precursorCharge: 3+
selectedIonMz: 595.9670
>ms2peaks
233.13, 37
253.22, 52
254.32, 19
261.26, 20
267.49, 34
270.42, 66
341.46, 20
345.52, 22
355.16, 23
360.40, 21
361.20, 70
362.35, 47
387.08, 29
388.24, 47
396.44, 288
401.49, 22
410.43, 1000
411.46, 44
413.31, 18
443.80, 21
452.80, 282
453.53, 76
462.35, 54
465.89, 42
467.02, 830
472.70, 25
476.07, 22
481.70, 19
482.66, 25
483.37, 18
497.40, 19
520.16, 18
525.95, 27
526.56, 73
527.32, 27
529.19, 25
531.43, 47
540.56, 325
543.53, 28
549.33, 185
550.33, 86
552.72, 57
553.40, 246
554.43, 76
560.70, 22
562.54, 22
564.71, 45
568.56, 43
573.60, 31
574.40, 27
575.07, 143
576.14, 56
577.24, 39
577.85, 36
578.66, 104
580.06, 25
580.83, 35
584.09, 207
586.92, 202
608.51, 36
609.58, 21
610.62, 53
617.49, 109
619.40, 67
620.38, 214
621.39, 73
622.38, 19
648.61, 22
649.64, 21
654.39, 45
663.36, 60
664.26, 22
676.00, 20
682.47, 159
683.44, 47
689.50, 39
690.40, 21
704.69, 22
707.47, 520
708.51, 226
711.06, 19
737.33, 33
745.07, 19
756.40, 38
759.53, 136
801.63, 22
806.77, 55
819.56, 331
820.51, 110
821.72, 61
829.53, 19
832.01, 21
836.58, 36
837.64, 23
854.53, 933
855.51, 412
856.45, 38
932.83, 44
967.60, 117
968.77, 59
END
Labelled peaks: 361.20 is y3 | 396.44 is a4 | 410.43 is b7++ | 462.35 is y4 | 467.02 is b8++ | 540.56 is b9++ | 549.33 is y5 | 550.33 is y5 iso1 | 553.40 is b5 | 554.43 is b5 iso1 | 575.07 is b10-H2O++ | 584.09 is b10++ | 617.49 is y11++ | 620.38 is y6 | 621.39 is y6 iso1 | 682.47 is b6 | 683.44 is b6 iso1 | 707.47 is y7 | 708.51 is y7 iso1 | 819.56 is b7 | 820.51 is b7 iso1 | 854.53 is y8 | 855.51 is y8 iso1 | 967.60 is y9 | 968.77 is y9 iso1
Best candidate: IRPGQ[Deamidated]EHLFSASTGER, probability 95%
Elemental formula: C76H120N24O26; Calculated mass: 1784.8806 Da; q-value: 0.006; Precursor neutral mass: 1784.879 Da

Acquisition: Conditions of this sample: organism: Homo sapiens; material: ancient dental calculus; protein fraction: insoluble (GuHCl). The digest was prepared with trypsin. Fragment masses are of low resolution, good to about 0.5 m/z.